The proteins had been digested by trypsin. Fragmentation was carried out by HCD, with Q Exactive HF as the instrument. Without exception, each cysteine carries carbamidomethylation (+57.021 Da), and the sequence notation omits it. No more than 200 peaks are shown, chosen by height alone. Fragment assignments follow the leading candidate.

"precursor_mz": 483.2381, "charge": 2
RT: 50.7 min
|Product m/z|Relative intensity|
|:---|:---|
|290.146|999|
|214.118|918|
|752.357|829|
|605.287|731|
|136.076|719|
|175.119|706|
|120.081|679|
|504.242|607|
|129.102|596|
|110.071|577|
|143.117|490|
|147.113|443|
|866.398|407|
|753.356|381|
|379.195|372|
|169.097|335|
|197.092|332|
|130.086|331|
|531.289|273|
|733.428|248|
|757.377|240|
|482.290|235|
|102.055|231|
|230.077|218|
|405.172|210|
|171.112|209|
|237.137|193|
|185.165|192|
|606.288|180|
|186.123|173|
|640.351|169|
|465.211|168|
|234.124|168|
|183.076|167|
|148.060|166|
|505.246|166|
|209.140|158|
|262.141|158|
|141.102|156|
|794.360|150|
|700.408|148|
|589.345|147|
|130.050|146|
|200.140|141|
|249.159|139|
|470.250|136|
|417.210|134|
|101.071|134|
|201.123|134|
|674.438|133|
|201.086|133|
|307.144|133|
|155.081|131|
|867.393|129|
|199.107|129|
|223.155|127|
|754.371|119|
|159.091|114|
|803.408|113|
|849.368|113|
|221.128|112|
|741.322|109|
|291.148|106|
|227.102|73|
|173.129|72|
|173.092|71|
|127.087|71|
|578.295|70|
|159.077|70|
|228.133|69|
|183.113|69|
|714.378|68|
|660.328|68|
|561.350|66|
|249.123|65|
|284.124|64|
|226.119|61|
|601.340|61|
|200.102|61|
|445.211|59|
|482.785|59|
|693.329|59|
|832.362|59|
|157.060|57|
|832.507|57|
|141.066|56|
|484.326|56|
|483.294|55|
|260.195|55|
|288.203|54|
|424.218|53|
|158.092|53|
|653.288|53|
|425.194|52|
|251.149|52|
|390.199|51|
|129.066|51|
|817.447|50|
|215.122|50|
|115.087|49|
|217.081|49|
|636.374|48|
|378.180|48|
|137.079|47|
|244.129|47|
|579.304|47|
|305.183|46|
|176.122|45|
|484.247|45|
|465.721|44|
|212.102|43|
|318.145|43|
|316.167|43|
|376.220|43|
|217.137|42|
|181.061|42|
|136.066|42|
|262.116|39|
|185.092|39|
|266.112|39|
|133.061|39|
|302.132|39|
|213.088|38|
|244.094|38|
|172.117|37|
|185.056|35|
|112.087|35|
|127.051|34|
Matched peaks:
ion	m/z
y1	175.119
y2	290.146
y3	405.172
y4	504.242
y5	605.287
y6	752.357
y7	866.398
b2	214.118
y1-NH3	158.092
y7-NH3	849.368
y7-NH3++	425.194
b2-NH3	197.092
b4-NH3	445.211
a2	186.123
imm R-NH3	112.087
imm F	120.081
y1 iso1	176.122
b2 iso1	215.122
y2 iso1	291.148
y4 iso1	505.246
y5 iso1	606.288
y6 iso1	753.356
Leading candidate: VNFTVDDR
Certainty: 99%
Formula: C41H64N12O15; Error: +0.2 ppm; Share of listed intensity explained: 37%; Cleavages seen: 7 of 7; Order taken from the database: none